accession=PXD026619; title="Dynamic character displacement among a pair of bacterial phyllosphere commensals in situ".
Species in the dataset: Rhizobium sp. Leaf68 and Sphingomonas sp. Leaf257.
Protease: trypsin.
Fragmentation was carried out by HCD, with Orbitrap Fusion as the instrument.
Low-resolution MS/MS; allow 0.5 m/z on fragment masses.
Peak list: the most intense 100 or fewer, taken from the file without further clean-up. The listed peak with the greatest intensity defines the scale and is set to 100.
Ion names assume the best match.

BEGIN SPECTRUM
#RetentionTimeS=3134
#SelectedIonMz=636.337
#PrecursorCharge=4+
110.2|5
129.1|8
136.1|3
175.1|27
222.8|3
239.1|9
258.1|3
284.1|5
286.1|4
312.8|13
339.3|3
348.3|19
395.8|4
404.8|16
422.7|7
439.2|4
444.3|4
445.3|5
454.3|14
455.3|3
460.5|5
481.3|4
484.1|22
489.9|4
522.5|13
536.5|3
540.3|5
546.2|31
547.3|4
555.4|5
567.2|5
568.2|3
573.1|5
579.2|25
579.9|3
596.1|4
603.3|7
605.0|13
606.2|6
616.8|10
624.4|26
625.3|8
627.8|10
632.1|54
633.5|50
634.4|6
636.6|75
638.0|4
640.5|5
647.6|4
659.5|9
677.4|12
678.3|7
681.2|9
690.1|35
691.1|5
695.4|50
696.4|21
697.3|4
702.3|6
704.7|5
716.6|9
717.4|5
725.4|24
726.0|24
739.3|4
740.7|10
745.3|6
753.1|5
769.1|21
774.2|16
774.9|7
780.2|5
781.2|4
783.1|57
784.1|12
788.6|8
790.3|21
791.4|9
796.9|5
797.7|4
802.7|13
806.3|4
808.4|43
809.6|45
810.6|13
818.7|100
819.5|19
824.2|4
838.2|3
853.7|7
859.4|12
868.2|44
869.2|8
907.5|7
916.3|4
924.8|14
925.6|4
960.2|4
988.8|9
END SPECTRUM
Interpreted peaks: y1 = 175.1; y3 = 444.3; y9^2+ = 605.0; y10^2+ = 633.5; y11^2+ = 690.1; y12^2+ = 725.4; y12^3+ = 484.1; y13^2+ = 783.1; y13^3+ = 522.5; y14^2+ = 818.7; y14^3+ = 546.2; y15^2+ = 868.2; y15^3+ = 579.2; y16^2+ = 924.8; y17^2+ = 960.2; y18^2+ = 988.8; y21^3+ = 769.1; y22^3+ = 802.7; b2 = 239.1; b4 = 439.2; b5 = 567.2; b6 = 624.4; b6^2+ = 312.8; b7 = 695.4; b7^2+ = 348.3; b8 = 808.4; b8^2+ = 404.8; b9 = 907.5; y4-H2O = 555.4; y12-H2O^2+ = 716.6; y14-H2O^2+ = 809.6; b7-H2O = 677.4; b22^3+ or b8-H2O = 790.3; precursor-H2O^4+ = 632.1; b6 M+1 = 625.3; b7 M+1 = 696.4
Suggested sequence: HTAEQGALVADALGHNVREEIRR
Certainty: 99%
Modifications: none
Chemical formula: C106H176N38O35
Calculated mass: 2541.3160 Da
Backbone bonds with an ion: 15 of 22
Order not shown by the fragments: A3-E4, H15-E20, I21-R22